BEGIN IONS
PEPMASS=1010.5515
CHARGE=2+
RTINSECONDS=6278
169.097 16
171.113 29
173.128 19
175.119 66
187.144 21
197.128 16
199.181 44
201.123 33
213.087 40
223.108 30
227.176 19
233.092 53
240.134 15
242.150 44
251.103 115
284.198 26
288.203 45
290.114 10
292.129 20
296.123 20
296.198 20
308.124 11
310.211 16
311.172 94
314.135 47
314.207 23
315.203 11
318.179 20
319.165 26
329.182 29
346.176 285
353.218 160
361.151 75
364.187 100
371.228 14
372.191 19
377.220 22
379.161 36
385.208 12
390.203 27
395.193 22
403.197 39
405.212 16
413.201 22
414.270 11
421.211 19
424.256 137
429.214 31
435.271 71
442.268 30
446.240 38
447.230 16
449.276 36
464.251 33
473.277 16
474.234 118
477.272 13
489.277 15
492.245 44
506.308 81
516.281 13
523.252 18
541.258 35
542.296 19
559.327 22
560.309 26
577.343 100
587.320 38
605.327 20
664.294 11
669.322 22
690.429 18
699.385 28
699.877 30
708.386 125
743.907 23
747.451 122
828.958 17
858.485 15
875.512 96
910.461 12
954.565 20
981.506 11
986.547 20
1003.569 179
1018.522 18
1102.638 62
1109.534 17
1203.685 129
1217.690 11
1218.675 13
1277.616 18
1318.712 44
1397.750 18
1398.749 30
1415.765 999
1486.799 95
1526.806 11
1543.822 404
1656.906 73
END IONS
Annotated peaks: 169.097 int. AP; 171.113 int. IG; 173.128 int. SI-CO; 175.119 y1; 199.181 int. II-CO; 201.123 int. SI; 213.087 int. PD; 223.108 a2; 227.176 int. II; 233.092 b2-H2O; 242.150 int. IGA; 251.103 b2; 284.198 int. IIG; 288.203 y2; 296.123 int. PDT-H2O; 296.198 int. SII-H2O; 311.172 int. TVQ-H2O; 314.135 int. PDT; 314.207 int. SII; 329.182 int. TVQ; 346.176 b3-H2O; 364.187 b3; 371.228 int. SIIG; 413.201 int. PDTV; 435.271 y3; 449.276 a4; 477.272 b4; 506.308 y4; 516.281 b5-H2O; 577.343 y5; 587.320 b6-H2O; 605.327 b6; 669.322 int. PDTVQQ; 690.429 y6; 699.385 y13-H2O^2; 699.877 y13-NH3^2; 708.386 y13^2; 743.907 y14^2; 747.451 y7; 828.958 y16^2; 858.485 y8-NH3; 875.512 y8; 986.547 y9-NH3; 1003.569 y9; 1102.638 y10; 1203.685 y11; 1318.712 y12; 1397.750 y13-H2O; 1398.749 y13-NH3; 1415.765 y13; 1486.799 y14; 1526.806 y15-NH3; 1543.822 y15; 1656.906 y16
Best match: YSIIGAPDTVQQGLAAFIR, 0.99
PTMs: none
Elemental formula: C92H146N24O27
Precursor error: +4.7 ppm
Protein match: Luciferase-like monooxygenase (MXAN_5094, Q1D275)
Taxon: Myxococcus xanthus
Precursor neutral mass: 2019.088 Da

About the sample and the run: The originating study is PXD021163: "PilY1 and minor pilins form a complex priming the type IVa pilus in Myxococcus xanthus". Sample species: Myxococcus xanthus DK 1622. Cells lysed in 2% SLS at 95 °C, reduced (TCEP), alkylated (iodoacetamide), acetone precipitated, trypsin digested, C18 desalted; nanoLC C18 120 min gradient on Q Exactive Plus, data-dependent MS/MS, label-free quantification (iBAQ). Conditions of this sample: strain: DK1622 derivative. Digestion protease: trypsin.